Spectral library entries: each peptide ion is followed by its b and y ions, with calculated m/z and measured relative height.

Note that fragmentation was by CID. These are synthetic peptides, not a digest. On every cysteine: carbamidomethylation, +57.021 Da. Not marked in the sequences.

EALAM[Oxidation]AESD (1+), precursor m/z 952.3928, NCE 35
314.171(2) (b3+),532.244(42) (b5+),568.192(26) (y5+),603.281(29) (b6+),639.229(25) (y6+),732.323(90) (b7+),
752.313(32) (y7+),819.355(100) (b8+)

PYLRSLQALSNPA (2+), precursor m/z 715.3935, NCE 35
261.123(1) (b2+),301.151(8) (y3+),374.207(1) (b3+),388.183(9) (y4+),429.745(3) (b7++),465.264(10) (b8++),
501.267(6) (y5+),521.806(19) (b9++),530.309(8) (b4+),565.322(6) (b10++),572.304(10) (y6+),617.341(2) (b5+),
622.343(55) (b11++),666.867(3) (y12++),670.870(60) (b12++),700.362(5) (y7+),730.425(9) (b6+),813.446(1) (y8+),
858.483(31) (b7+),900.479(2) (y9+),929.520(23) (b8+),1042.604(64) (b9+),1056.580(2) (y10+),1129.636(28) (b10+),
1169.664(4) (y11+),1243.679(100) (b11+)

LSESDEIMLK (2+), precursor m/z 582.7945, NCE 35
201.123(17) (b2+),260.197(18) (y2+),330.166(3) (b3+),391.237(35) (y3+),417.198(7) (b4+),418.215(2) (y7++),
482.736(12) (y8++),504.321(15) (y4+),526.252(13) (y9++),532.225(12) (b5+),633.364(13) (y5+),661.268(7) (b6+),
748.391(22) (y6+),774.352(15) (b7+),835.423(63) (y7+),905.392(18) (b8+),964.466(100) (y8+),1018.476(22) (b9+),
1051.498(37) (y9+)